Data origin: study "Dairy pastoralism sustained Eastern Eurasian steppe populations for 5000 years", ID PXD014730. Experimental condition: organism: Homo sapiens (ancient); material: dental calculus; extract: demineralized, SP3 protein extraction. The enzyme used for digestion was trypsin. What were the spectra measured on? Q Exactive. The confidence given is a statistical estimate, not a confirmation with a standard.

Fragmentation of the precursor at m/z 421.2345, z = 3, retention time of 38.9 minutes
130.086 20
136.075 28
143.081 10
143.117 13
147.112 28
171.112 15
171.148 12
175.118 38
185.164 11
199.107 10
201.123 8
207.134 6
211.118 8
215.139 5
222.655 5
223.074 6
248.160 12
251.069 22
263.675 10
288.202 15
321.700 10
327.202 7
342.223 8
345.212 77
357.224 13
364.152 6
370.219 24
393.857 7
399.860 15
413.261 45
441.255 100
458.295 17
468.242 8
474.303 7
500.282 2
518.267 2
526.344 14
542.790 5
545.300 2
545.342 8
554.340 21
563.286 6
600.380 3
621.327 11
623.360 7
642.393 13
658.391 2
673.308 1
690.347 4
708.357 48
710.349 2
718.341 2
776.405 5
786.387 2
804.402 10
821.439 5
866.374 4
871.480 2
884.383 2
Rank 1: ARAAALSM[Dioxidation]IPTK (90%)
Mods: dioxidation on M8 | Calculated monoisotopic mass: 1260.6860 Da | Error: -3.4 ppm | Explained intensity: 68% | Bond coverage: 8 of 11 | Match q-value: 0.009 | Residues the ladder does not order: A1-A4
Annotated peaks:
y1 147.112
y2 248.160
y3 345.212
y4 458.295
y5 621.327
y6 708.357
y7 821.439
b4 370.219
b5 441.255
b6 554.340
b8 804.402
y1-NH3 130.086
y3-H2O 327.202
y6-H2O 690.347
b2-NH3 211.118
b7-H2O 623.360
b8-H2O 786.387
a4 342.223
a5 413.261
a6 526.344
a8 776.405
internal AA 143.081
internal PT-CO 171.112
internal PT 199.107
internal LS 201.123
internal SM[Dioxidation]-CO 223.074
internal SM[Dioxidation] 251.069
internal LSM[Dioxidation] 364.152